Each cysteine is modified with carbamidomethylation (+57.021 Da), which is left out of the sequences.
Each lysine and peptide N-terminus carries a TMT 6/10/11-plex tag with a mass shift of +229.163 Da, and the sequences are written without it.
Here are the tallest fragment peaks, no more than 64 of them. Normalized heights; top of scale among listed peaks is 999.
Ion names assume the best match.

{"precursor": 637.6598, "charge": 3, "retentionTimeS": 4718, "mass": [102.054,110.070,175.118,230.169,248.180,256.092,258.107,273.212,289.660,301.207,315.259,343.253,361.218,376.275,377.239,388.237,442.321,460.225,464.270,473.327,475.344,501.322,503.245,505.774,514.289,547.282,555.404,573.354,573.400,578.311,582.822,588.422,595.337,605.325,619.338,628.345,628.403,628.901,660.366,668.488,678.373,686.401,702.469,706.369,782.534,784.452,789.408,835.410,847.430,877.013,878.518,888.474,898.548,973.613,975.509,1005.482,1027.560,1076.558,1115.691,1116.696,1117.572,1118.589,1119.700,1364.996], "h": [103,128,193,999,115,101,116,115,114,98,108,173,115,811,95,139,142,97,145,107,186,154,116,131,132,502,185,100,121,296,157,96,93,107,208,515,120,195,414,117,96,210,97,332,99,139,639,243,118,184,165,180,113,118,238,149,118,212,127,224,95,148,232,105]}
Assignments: y1 +R (175.118); y3 +SV (361.218); y5 +GE (547.282); y6 +I (660.366); y7 +E (789.408); y8 +V (888.474); y9 +S (975.509); y10 +T (1076.558); b1 +F (377.239); b2 +S (464.270); b3 +N (578.311); b4 +Q (706.369); b5 +E (835.410); b7-H2O (1005.482); a4 (678.373); imm. E (102.054); tag ion (230.169)
Peptide call: FSNQETSVEIGESVR (prob. 0.99)
Modified residues: only the fixed ones | Calculated monoisotopic mass: 1909.9584 Da | Precursor error: -0.4 ppm | Intensity explained: 40% | Bond coverage: 12 of 14 | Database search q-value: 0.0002 | Species: Felis catus | Neutral mass: 1909.958 Da | Order not shown by the fragments: G11-E12, S13-V14

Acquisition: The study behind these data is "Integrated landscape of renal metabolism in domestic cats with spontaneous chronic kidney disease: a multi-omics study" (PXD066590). The sample derives from Felis catus. The proteins had been digested by trypsin. Spectra from Orbitrap Fusion Lumos.